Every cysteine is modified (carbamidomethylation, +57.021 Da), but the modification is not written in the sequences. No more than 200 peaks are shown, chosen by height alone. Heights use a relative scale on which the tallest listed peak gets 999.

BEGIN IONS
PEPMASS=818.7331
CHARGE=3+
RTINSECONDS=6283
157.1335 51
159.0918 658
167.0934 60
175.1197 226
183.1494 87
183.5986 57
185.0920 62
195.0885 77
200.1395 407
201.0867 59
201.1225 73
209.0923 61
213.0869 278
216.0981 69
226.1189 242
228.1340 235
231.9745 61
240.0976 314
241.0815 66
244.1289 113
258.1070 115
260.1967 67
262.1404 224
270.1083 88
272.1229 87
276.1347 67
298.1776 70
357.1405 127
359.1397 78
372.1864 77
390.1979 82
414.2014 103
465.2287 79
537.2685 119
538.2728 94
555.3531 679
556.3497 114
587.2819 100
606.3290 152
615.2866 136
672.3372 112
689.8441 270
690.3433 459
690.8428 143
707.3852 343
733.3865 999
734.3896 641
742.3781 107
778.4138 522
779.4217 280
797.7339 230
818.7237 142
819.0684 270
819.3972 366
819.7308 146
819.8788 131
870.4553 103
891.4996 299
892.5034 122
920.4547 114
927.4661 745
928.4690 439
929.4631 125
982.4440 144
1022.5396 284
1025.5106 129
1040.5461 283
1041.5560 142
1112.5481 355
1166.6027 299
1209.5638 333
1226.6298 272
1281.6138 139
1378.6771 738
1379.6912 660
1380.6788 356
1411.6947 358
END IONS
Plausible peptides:
1. AGPM[+15.9949]NKGDGIAEAWLGHPVFQDK	fairly high, 90%
Modified residues: oxidation on M4
Monoisotopic mass: 2453.1798 Da
Precursor error: -0.9 ppm
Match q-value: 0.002
Residues whose order the peaks leave open: A1-P3, M4-K6, G7-A13, P18-V19, D22-K23
Identified fragments: 159.09 = immonium W; 226.12 = b3; 244.13 = y2-H2O; 262.14 = y2; 272.12 = internal-AEA; 359.14 = internal-PM[+15.9949]N; 372.19 = y3-H2O; 390.20 = y3; 537.27 = y4; 587.28 = internal-PVFQD; 615.29 = b6; 733.39 = y6; 734.39 = y6 M+1; 870.46 = y7; 920.45 = y17^2; 927.47 = y8; 928.47 = y8 M+1; 1022.54 = y9-H2O; 1040.55 = y9; 1041.56 = y9 M+1; 1226.63 = y10

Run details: Protein cleavage by trypsin. Which instrument? Q Exactive.